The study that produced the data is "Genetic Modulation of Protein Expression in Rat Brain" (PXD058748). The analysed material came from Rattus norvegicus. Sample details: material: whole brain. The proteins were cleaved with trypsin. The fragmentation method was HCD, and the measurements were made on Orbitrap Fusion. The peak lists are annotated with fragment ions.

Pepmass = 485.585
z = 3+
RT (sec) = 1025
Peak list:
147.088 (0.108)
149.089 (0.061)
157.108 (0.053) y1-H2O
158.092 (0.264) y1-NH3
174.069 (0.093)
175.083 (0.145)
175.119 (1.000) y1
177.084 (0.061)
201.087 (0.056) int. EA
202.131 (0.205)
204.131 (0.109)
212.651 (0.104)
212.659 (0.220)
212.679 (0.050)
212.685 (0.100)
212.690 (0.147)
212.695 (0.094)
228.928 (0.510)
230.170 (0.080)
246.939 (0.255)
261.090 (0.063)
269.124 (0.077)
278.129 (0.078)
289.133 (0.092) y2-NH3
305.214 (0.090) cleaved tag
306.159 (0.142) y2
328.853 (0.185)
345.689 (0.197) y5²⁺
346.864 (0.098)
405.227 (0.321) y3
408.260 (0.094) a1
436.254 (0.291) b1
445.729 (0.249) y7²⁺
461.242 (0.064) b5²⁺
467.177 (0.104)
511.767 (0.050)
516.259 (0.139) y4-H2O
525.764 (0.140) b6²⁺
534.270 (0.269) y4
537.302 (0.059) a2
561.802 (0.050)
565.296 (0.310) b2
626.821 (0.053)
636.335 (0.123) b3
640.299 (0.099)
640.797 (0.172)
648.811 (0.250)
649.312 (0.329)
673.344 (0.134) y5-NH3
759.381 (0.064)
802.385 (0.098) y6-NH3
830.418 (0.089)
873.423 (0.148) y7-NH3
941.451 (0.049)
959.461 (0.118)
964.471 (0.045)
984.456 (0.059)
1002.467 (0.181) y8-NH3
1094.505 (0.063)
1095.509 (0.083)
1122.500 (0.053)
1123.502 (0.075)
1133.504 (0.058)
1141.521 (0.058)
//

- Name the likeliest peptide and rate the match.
  #1 [TMTpro]-MEAEREVMR | confident

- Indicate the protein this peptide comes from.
  Complexin-1 (Cplx1, P63041), residues 55 to 63.